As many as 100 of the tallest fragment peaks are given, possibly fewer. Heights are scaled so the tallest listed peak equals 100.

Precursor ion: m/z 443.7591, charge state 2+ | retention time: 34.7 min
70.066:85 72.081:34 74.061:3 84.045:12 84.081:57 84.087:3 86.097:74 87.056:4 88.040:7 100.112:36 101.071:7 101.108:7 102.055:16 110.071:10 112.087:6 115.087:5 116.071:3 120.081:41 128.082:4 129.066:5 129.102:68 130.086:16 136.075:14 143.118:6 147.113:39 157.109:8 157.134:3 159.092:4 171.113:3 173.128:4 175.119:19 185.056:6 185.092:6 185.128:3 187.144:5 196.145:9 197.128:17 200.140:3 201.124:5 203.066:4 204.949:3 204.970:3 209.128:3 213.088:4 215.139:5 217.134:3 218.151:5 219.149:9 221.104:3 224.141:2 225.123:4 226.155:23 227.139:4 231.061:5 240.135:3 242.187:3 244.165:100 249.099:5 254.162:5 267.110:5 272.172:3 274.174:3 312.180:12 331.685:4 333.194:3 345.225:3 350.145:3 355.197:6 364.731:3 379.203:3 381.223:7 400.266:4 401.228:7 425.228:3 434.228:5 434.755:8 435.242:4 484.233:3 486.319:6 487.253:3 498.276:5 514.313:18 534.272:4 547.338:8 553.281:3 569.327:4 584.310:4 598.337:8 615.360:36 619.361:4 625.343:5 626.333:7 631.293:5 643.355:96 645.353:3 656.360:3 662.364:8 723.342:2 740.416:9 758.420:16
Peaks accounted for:
* 147.11 = y1 +K
* 244.17 = y2 +P
* 254.16 = b2 +RP
* 401.23 = b3 +F
* 514.31 = b4 +L
* 643.36 = b5 +E
* 129.10 = y1-H2O
* 130.09 = y1-NH3
* 226.16 = y2-H2O
* 227.14 = y2-NH3
* 355.20 = y3-H2O
* 625.34 = b5-H2O
* 626.33 = b5-NH3
* 486.32 = a4
* 615.36 = a5
* 434.76 = p-H2O^2+
* 487.25 = internal PFLE
* 584.31 = internal PFLEP
* 70.07 = imm P
* 84.05 = imm E-H2O
* 84.08 = imm K-NH3
* 86.10 = imm L/I
* 101.11 = imm K
* 102.06 = imm E
* 112.09 = imm R-NH3
* 120.08 = imm F
Proposed peptides:
#1 RPFLEPK 98%
Modifications: none | Formula: C42H67N11O10 | Precursor mass error: -4.0 ppm | Explained intensity: 63% | Cleavages seen: 5 of 6 | Source protein: General transcription factor II-I (GTF2I, P78347) | Location: 186-192 | Organism: Homo sapiens | Residues whose order the peaks leave open: R1-P2

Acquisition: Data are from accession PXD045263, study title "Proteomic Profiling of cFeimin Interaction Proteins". Taxon: Homo sapiens. The study searches for proteins that bind cFeimin in human skeletal muscle cells. Flag-tagged cFeimin was overexpressed by adenoviral infection in HSkMC cells, pulled down with anti-Flag beads after 48 h of differentiation, and two SDS-PAGE gel regions were analysed by mass spectrometry. Recorded for this sample: strain: HSkMC; material: skeletal muscle cells; genotype: overexpression of Flag-tagged cFeimin; treatment: adenoviral infection; bait Flag-cFeimin; time: 48 h differentiation; extract: anti-Flag (DYKDDDK) agarose pull-down; fraction: gel region 75-150 kDa. The digestion used trypsin. MS2 spectra: HCD, acquired on Orbitrap Fusion.